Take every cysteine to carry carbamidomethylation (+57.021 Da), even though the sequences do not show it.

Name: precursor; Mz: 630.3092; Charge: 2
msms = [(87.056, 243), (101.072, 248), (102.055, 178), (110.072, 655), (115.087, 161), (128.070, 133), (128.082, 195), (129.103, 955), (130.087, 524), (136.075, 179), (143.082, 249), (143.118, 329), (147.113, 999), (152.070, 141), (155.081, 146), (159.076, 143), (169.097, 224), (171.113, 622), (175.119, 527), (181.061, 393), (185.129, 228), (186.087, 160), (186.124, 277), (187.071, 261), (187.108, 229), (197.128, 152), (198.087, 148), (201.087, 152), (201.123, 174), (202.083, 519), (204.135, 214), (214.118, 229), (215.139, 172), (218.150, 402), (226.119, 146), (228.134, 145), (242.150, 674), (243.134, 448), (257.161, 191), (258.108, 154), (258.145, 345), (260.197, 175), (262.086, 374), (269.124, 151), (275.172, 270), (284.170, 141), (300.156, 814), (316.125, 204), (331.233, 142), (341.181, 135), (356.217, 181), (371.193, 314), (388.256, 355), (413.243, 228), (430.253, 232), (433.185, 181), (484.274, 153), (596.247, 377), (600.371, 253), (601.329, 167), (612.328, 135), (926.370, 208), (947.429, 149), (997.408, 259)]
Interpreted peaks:
ion	m/z
y1	147.113
y2	204.135
y6	601.329
y9	947.429
b2	171.113
b3	242.150
y1-H2O	129.103
y1-NH3	130.087
y2-H2O	186.124
y2-NH3	187.108
a2	143.118
AAA internal	214.118
AAD internal	258.108
Imm-N	87.056
Ranking:
- VAAAADCPNSVGK: 0.99
Chemical formula: C51H86N16O19S
Error: +5.0 ppm
Backbone bonds with an ion: 6 of 12
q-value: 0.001
From protein: DeHydrogenases, Short chain (CELE_R119.3, O61709)
Observed mass: 1258.604 Da
Order taken from the database: V1-A2, A5-C7, P8-V11

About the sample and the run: The study's record names Caenorhabditis elegans and Homo sapiens. Enzyme used for proteolysis: trypsin. Spectra were recorded on Q Exactive HF using HCD fragmentation.